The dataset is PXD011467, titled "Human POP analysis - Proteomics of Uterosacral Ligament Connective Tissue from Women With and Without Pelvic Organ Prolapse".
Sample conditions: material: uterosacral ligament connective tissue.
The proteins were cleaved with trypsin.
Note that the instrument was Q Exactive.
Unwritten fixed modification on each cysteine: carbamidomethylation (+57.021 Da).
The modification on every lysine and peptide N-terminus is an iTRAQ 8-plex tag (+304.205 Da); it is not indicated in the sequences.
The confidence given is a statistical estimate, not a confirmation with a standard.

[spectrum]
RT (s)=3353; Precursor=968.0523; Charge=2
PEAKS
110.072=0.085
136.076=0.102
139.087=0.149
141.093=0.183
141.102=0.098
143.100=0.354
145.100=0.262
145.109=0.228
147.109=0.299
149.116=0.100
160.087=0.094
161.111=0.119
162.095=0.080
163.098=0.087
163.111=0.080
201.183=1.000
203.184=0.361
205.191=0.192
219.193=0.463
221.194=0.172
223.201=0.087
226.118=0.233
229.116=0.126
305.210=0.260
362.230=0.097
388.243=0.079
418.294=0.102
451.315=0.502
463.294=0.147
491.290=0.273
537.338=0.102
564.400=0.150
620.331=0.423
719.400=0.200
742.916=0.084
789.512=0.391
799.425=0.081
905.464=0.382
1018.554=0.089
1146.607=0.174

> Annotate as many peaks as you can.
{"451.315": "y1", "564.400": "y2", "789.512": "y4", "491.290": "b1", "620.331": "b2", "719.400": "b3", "905.464": "b5", "1018.554": "b6", "1146.607": "b7", "463.294": "a1", "305.210": "intact tag"}

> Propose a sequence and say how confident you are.
WEVADLQPQLK
Assignment confidence: fairly confident

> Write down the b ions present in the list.
b1, b2, b3, b5, b6 and b7.

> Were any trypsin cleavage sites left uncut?
Zero.

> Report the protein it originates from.
Cytochrome b-c1 complex subunit 2, mitochondrial (UQCRC2, P22695), residues 149 to 159.

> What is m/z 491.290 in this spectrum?
For m/z 491.290, the assignment is b1: the first residue (W), charge 1+.